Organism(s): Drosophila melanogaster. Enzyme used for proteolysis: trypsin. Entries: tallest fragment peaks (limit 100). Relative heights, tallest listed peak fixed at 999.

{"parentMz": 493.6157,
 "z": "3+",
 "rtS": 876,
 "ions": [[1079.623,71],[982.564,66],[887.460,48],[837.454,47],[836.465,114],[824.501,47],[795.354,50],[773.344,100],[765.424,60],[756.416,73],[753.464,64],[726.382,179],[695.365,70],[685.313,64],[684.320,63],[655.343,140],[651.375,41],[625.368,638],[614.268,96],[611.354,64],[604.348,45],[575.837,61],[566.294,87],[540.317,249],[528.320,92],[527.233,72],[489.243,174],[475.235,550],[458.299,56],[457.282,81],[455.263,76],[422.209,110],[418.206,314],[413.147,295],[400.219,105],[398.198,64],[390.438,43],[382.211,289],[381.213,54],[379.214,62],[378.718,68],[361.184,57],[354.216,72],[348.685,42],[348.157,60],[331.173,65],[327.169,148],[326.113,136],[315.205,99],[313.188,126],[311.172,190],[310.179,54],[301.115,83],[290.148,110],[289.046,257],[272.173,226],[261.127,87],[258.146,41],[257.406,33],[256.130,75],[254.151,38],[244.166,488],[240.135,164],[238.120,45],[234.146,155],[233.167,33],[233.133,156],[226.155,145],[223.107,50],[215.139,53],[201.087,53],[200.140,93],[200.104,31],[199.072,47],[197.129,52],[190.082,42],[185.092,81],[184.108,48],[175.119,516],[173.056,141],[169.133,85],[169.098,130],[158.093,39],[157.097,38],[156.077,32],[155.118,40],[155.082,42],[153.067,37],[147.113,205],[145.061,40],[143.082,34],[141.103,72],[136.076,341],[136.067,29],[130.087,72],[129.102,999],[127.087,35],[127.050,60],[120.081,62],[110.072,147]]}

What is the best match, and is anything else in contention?
KEAAPSAAKPAAAAPK
Conf.: near certain

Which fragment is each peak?
129.10 (y1-H2O+), 130.09 (y1-NH3+), 147.11 (y1+), 226.16 (y2-H2O+), 238.12 (int APS-H2O), 240.14 (b2-H2O+), 244.17 (y2+), 256.13 (int APS), 258.15 (b2+), 311.17 (b3-H2O+), 313.19 (y7++), 315.21 (y3+), 327.17 (int AAPS), 382.21 (b4-H2O+), 400.22 (b4+), 455.26 (int PSAAK), 457.28 (y5+), 528.32 (y6+), 540.32 (y12++), 566.29 (b6-H2O+), 575.84 (y13++), 611.35 (y14++), 625.37 (y7+), 655.34 (b7+), 726.38 (b8+), 753.46 (y8+), 824.50 (y9+), 836.47 (b9-H2O+), 837.45 (b9-NH3+), 982.56 (y11+), 1079.62 (y12+)

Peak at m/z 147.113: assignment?
m/z 147.113, ion y1+, the last residue (K), charge 1+.

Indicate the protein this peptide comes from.
IP17216p (RpL23a, A1A6X4), residues 24 to 39.

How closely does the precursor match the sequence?
Computed m/z 493.6157, giving 0.0 ppm error.